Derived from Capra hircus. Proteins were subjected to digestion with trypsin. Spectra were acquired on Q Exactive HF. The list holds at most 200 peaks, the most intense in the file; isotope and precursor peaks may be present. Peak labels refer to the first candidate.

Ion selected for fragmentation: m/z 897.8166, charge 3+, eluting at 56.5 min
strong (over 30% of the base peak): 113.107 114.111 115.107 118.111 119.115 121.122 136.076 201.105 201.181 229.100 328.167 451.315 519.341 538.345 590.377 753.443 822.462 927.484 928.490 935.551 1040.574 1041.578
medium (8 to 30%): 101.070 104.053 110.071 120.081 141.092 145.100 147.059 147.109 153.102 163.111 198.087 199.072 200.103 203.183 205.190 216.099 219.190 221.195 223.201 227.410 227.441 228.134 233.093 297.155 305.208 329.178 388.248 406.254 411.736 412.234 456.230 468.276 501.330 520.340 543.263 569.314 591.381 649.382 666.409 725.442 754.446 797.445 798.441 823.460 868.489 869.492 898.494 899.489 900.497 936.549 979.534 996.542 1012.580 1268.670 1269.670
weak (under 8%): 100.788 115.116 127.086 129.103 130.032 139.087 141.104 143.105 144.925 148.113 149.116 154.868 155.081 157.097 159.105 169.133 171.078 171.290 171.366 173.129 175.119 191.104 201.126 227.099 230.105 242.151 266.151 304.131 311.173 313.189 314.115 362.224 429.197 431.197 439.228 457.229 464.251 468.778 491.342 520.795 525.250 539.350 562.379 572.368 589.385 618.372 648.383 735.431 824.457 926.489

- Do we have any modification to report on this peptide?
  Affirmative: an iTRAQ 8-plex tag on the N-terminus, propionamide on C5 and an iTRAQ 8-plex tag on K18.

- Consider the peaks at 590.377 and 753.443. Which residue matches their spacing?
  A difference of 163.066 is observed; it matches tyrosine (Y), residue mass 163.063.

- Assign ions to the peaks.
  119.115 = reporter | 927.484 = b5 | 115.107 = reporter | 590.377 = b3 | 1040.574 = b6 | 113.107 = reporter | 753.443 = b4 | 114.111 = reporter | 118.111 = reporter | 121.122 = reporter | 519.341 = b2 | 538.345 = y2 | 451.315 = y1 | 1041.578 = b6 13C | 928.490 = b5 13C | 136.076 = imm Y | 328.167 = int PMV | 868.489 = y5 | 899.489 = a5 | 797.445 = y4 | 406.254 = b1 | 101.070 = imm Q | 666.409 = y3 | 754.446 = b4 13C | 305.208 = intact tag | 996.542 = y6 | 591.381 = b3 13C | 1268.670 = b8 | 649.382 = y3-NH3 | 1012.580 = a6 | 104.053 = imm M | 725.442 = a4 | 798.441 = y4 13C | 329.178 = int QSL | 900.497 = a5 13C | 869.492 = y5 13C | 1269.670 = b8 13C | 520.340 = y2-H2O | 501.330 = b2-H2O | 562.379 = a3 | 115.116 = reporter | 539.350 = y2 13C | 491.342 = a2 | 572.368 = b3-H2O | 648.383 = y3-H2O | 735.431 = b4-H2O

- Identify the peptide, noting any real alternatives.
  {"[+304.2054]-TLAYC[+71.0371]IPMVQSLQAMQSK[+304.2054]": 0.90}

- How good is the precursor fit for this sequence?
  m/z (calc) = 897.8212; error = -5.2 ppm.

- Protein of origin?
  ATP-dependent RNA helicase (DDX31, A0A452FBS9), residues 184 to 201; the same sequence is also encoded elsewhere (other genes: 3).

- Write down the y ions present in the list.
  y1, y2, y3, y4, y5 and y6.